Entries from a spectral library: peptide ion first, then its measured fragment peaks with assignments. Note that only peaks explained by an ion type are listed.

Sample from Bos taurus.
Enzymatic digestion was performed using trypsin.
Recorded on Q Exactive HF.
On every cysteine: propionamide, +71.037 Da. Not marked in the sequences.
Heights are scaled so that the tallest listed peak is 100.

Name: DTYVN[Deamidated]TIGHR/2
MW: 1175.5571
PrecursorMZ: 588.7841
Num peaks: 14
86.097 30 imm(L/I)
110.072 12 imm(H)
136.075 100 imm(Y)
175.119 32 y1
187.144 19 internal TI-CO
189.087 16 a2
215.140 8 internal TI
217.082 17 b2
362.132 53 b3-H2O
380.145 14 b3
583.330 25 y5
698.358 84 y6
797.420 39 y7
960.483 13 y8
Certainty: 0.99